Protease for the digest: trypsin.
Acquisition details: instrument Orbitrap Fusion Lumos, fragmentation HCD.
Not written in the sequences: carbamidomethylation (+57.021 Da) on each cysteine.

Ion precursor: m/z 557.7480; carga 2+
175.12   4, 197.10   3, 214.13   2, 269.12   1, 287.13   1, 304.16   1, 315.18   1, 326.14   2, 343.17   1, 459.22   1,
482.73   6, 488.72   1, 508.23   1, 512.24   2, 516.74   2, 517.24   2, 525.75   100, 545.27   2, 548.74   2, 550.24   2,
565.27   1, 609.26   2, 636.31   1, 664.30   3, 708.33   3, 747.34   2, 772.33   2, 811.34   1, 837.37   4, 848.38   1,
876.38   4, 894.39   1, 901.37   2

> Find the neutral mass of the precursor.
From (m/z − 1.00728) × 2 we get 1113.481 Da.

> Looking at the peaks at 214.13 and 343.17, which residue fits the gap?
The interval measures 129.04 and matches glutamate (E), residue mass 129.04.

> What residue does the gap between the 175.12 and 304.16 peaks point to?
The gap is 129.04, which matches glutamate (E), residue mass 129.04.

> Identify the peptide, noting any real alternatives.
1. GREYSAM[Oxidation]ER (near certain)

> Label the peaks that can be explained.
175.12: y1, 197.10: b2-NH3, 214.13: b2, 287.13: y2-NH3, 304.16: y2, 315.18: a3, 326.14: b3-NH3, 343.17: b3, 525.75: parent-CH4SO^2, 545.27: y5-CH4SO, 548.74: parent-H2O^2, 609.26: y5, 636.31: a6, 664.30: b6, 708.33: y6-CH4SO, 747.34: b7-CH4SO, 772.33: y6, 811.34: b7, 837.37: y7-CH4SO, 876.38: b8-CH4SO, 901.37: y7

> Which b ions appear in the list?
b2, b3, b6 and b7.

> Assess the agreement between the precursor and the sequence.
Referenced to the computed m/z of 557.7509, the error is -5.3 ppm.